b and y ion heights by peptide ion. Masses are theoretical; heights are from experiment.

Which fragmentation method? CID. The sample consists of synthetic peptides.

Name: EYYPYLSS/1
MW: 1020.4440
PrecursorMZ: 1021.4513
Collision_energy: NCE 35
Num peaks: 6
456.177 2 b3
566.282 95 y5
716.293 7 b5
729.345 33 y6
829.377 100 b6
916.409 45 b7

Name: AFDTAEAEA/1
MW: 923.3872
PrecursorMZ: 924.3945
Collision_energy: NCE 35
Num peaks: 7
419.177 1 y4
435.187 1 b4
506.225 4 b5
591.262 4 y6
635.267 19 b6
706.304 42 b7
835.347 100 b8

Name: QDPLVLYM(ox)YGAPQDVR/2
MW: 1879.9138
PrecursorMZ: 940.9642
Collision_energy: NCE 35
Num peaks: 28
341.146 5 b3
389.214 5 y3
454.230 5 b4
553.298 24 b5
614.326 100 y5
666.382 24 b6
685.363 24 y6
714.353 8 y12++
742.384 49 y7
770.895 11 y13++
819.421 86 y14++
829.445 16 b7
876.935 62 y15++
905.448 43 y8
976.481 19 b8
1052.483 30 y9
1139.544 19 b9
1196.566 11 b10
1215.546 62 y10
1267.603 59 b11
1328.630 68 y11
1364.656 3 b12
1427.699 19 y12
1492.714 5 b13
1540.783 5 y13
1607.741 8 b14
1637.836 8 y14
1706.809 5 b15

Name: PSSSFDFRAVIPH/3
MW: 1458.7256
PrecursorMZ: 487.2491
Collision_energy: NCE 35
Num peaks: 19
156.077 2 y1
185.092 3 b2
253.130 11 y2
359.156 1 b4
366.214 1 y3
420.248 100 y7++
462.714 4 b8++
465.282 6 y4
477.761 10 y8++
498.233 2 b9++
506.225 1 b5
547.767 7 b10++
551.296 4 y9++
594.812 7 y10++
604.309 9 b11++
621.251 38 b6
638.328 35 y11++
652.835 8 b12++
681.844 27 y12++